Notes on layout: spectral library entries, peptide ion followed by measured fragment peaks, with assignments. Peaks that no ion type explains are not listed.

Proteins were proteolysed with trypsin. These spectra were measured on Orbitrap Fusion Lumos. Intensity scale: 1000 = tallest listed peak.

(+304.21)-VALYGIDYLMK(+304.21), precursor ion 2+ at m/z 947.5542
[305.215,353] <whole tag>
[376.288,322] <a1>
[404.284,1000] <b1>
[451.320,831] <y1>
[475.319,828] <b2>
[582.361,503] <y2>
[588.404,854] <b3>
[751.465,514] <b4>
[808.491,434] <b5>
[858.508,498] <y4>
[921.574,322] <b6>
[1036.605,591] <b7>
[1199.667,296] <b8>
[1306.706,336] <y8>
[1312.739,433] <b9>
Assignment confidence: very high, 99%

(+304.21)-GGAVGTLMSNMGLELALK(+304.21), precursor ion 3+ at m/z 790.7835
[243.134,86] <internal LE>
[246.091,75] <internal NM>
[305.215,66] <whole tag>
[451.320,1000] <y1>
[490.294,226] <b3>
[564.404,719] <y2>
[589.363,344] <b4>
[635.441,657] <y3>
[646.385,161] <b5>
[729.421,232] <b6-H2O>
[747.432,502] <b6>
[748.525,321] <y4>
[842.501,111] <b7-H2O>
[860.515,519] <b7>
[877.569,222] <y5>
[991.555,387] <b8>
[1047.675,123] <y7>
[1078.591,121] <b9>
[1192.623,115] <b10>
[1323.669,69] <b11>
Assignment confidence: very high, 99%

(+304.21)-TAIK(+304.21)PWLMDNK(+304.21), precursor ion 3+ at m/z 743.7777
[305.214,384] <whole tag>
[451.320,1000] <y1>
[477.300,261] <b2>
[511.848,485] <b4^2>
[565.365,484] <y2>
[590.384,286] <b3>
[811.429,316] <y4>
[1207.647,502] <y7>
Assignment confidence: very high, 99%

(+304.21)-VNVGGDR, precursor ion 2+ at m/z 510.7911
[158.092,142] <y1-NH3>
[175.119,1000] <y1>
[214.118,70] <internal VGG>
[273.120,120] <y2-NH3>
[305.215,119] <whole tag>
[330.140,96] <y3-NH3>
[376.288,145] <a1>
[387.162,277] <y4-NH3>
[404.189,180] <y4>
[404.283,322] <b1>
[486.231,84] <y5-NH3>
[501.787,90] <prec-H2O^2>
[502.280,60] <prec-NH3^2>
[503.255,143] <y5>
[518.326,625] <b2>
[589.400,88] <a3>
[600.273,245] <y6-NH3>
[617.301,263] <y6>
[617.395,236] <b3>
[674.417,189] <b4>
[731.436,116] <b5>
[846.468,283] <b6>
Assignment confidence: very high, 99%